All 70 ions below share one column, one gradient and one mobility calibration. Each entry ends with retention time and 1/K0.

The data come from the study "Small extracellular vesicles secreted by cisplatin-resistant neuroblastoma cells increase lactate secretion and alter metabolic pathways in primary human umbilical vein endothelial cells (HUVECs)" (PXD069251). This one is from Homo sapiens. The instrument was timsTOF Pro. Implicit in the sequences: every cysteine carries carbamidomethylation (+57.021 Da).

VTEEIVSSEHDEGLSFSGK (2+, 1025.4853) RT 27.1 min; 1/K0 = 1.186
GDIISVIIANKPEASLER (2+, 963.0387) RT 41.9 min; 1/K0 = 1.214
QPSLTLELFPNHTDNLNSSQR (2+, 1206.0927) RT 38.5 min; 1/K0 = 1.262
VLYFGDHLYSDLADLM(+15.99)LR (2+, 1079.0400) RT 50.4 min; 1/K0 = 1.236
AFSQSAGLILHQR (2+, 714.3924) RT 24.3 min; 1/K0 = 1.044
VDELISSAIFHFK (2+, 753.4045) RT 43.8 min; 1/K0 = 1.072
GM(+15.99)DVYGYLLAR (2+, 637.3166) RT 36.3 min; 1/K0 = 0.928
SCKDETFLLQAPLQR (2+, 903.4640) RT 33.2 min; 1/K0 = 1.107
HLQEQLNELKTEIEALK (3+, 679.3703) RT 40.9 min; 1/K0 = 0.953
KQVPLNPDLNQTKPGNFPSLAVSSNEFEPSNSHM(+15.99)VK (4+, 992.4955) RT 33.8 min; 1/K0 = 1.138
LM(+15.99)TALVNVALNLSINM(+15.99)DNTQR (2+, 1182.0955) RT 49.3 min; 1/K0 = 1.255
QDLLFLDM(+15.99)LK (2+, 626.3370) RT 46.4 min; 1/K0 = 0.941
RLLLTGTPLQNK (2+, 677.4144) RT 25.4 min; 1/K0 = 0.969
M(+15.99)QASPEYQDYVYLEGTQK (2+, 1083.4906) RT 32.2 min; 1/K0 = 1.178
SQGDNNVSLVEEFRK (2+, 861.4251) RT 26.0 min; 1/K0 = 1.051
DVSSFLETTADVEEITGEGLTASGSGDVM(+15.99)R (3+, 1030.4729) RT 55.4 min; 1/K0 = 1.189
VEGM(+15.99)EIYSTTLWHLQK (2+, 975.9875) RT 35.3 min; 1/K0 = 1.189
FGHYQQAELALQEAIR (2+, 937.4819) RT 35.1 min; 1/K0 = 1.109
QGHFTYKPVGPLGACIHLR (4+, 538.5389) RT 28.0 min; 1/K0 = 0.855
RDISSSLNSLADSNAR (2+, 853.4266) RT 24.0 min; 1/K0 = 1.056
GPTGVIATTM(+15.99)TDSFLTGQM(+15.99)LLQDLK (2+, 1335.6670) RT 54.2 min; 1/K0 = 1.367
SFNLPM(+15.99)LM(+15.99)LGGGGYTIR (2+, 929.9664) RT 47.2 min; 1/K0 = 1.092
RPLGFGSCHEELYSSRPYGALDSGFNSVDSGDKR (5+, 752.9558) RT 30.1 min; 1/K0 = 1.012
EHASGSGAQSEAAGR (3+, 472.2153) RT 8.1 min; 1/K0 = 0.723
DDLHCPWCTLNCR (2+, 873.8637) RT 29.7 min; 1/K0 = 1.061
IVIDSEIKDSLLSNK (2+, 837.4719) RT 34.3 min; 1/K0 = 1.159
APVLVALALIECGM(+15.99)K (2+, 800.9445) RT 53.4 min; 1/K0 = 1.121
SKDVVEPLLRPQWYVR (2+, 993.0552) RT 34.9 min; 1/K0 = 1.175
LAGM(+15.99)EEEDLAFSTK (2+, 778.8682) RT 27.8 min; 1/K0 = 1.032
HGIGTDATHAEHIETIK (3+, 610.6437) RT 14.6 min; 1/K0 = 0.902
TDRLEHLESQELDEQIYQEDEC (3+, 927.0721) RT 32.8 min; 1/K0 = 0.951
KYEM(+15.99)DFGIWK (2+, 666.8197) RT 28.7 min; 1/K0 = 0.948
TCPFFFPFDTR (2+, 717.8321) RT 50.2 min; 1/K0 = 0.996
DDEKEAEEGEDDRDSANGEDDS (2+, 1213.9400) RT 10.6 min; 1/K0 = 1.154
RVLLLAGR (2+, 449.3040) RT 18.8 min; 1/K0 = 0.808
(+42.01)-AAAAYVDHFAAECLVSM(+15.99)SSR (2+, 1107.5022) RT 46.7 min; 1/K0 = 1.276
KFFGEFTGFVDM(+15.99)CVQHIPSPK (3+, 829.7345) RT 42.2 min; 1/K0 = 1.034
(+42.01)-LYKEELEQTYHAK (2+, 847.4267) RT 23.2 min; 1/K0 = 1.100
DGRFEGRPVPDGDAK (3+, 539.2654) RT 12.3 min; 1/K0 = 0.812
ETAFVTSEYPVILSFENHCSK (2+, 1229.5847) RT 44.5 min; 1/K0 = 1.270
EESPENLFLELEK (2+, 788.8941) RT 47.1 min; 1/K0 = 1.014
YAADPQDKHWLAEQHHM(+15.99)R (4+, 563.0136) RT 11.7 min; 1/K0 = 0.810
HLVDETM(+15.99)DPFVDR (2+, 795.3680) RT 26.2 min; 1/K0 = 1.026
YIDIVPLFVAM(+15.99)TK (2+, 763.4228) RT 52.1 min; 1/K0 = 1.025
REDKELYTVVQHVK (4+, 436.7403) RT 18.8 min; 1/K0 = 0.753
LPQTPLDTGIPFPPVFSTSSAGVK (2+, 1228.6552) RT 54.9 min; 1/K0 = 1.262
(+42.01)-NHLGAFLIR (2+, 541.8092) RT 30.2 min; 1/K0 = 0.870
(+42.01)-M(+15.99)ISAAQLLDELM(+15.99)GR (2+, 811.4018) RT 58.5 min; 1/K0 = 1.078
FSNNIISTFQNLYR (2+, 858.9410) RT 49.6 min; 1/K0 = 1.084
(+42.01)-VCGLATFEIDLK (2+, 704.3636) RT 50.9 min; 1/K0 = 0.982
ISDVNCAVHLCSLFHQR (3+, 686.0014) RT 31.7 min; 1/K0 = 0.920
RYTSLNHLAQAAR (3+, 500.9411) RT 13.8 min; 1/K0 = 0.831
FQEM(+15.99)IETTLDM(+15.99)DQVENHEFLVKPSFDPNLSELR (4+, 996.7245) RT 44.7 min; 1/K0 = 1.058
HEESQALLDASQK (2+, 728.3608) RT 18.6 min; 1/K0 = 1.042
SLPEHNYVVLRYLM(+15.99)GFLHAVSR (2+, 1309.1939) RT 48.6 min; 1/K0 = 1.310
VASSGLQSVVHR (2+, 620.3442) RT 16.0 min; 1/K0 = 0.948
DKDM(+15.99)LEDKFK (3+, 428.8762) RT 13.1 min; 1/K0 = 0.734
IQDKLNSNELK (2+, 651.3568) RT 14.1 min; 1/K0 = 0.968
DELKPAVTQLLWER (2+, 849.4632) RT 41.0 min; 1/K0 = 1.072
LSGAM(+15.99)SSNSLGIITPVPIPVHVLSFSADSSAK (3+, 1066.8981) RT 52.5 min; 1/K0 = 1.087
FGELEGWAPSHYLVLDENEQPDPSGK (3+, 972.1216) RT 45.0 min; 1/K0 = 0.989
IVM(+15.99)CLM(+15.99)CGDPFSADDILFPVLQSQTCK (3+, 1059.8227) RT 57.0 min; 1/K0 = 1.179
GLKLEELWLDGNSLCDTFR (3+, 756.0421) RT 50.1 min; 1/K0 = 0.892
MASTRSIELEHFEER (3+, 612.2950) RT 18.4 min; 1/K0 = 0.887
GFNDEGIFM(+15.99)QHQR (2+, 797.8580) RT 23.4 min; 1/K0 = 1.042
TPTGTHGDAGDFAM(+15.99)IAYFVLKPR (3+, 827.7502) RT 45.2 min; 1/K0 = 1.076
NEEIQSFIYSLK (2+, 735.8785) RT 43.9 min; 1/K0 = 0.983
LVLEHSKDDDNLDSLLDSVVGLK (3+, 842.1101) RT 50.0 min; 1/K0 = 0.989
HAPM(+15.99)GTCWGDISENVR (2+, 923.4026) RT 23.9 min; 1/K0 = 1.086
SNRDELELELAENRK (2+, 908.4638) RT 20.2 min; 1/K0 = 1.085